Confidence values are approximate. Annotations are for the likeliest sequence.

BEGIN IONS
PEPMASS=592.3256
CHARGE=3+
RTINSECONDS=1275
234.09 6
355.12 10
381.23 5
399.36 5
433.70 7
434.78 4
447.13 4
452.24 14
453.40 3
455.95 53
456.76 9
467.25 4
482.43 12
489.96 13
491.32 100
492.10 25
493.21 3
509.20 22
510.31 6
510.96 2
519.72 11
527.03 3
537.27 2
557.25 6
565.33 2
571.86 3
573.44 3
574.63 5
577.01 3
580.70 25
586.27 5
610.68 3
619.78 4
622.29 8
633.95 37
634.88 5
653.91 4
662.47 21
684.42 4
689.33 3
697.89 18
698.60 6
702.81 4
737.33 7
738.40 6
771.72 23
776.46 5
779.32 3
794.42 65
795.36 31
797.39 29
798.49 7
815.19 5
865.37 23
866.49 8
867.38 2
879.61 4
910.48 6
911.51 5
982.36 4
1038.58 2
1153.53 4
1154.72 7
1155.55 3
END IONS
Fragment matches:
y2 +SK: 234.09
y3 +F: 381.23
y4 +A: 452.24
y5 +G: 509.20
y6 +I: 622.29
y7 +D: 737.33
y8 +G: 794.42
y9 +A: 865.37
y10²⁺ +L: 489.96
y14²⁺: 702.81
b6: 684.42
b7 +L: 797.39
b8 +L: 910.48
b8²⁺: 455.95
b9²⁺ +A: 491.32
b10 +G: 1038.58
b10²⁺: 519.72
b11 +D: 1153.53
b12²⁺ +I: 633.95
b13²⁺ +G: 662.47
b14²⁺ +A: 697.89
b15²⁺ +F: 771.72
b4-NH3: 467.25
b9-H2O²⁺: 482.43
y4 iso1: 453.40
y5 iso1: 510.31
y8 iso1: 795.36
b7 iso1: 798.49
y9 iso1: 866.49
Matches: {"QIEIEALLAGDIGAFSK": 0.99}
Elemental formula: C80H131N19O26
Mass error: +2.1 ppm
Explained intensity: 74%
Bonds covered: 11 of 16
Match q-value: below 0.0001
Observed mass: 1773.955 Da

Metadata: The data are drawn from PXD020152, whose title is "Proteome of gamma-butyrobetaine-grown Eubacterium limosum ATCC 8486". The sample is from Eubacterium limosum. Proteins were cut into peptides with trypsin. Acquisition instrument: Orbitrap Fusion. Fragments were measured at unit resolution, so match them within 0.5 m/z.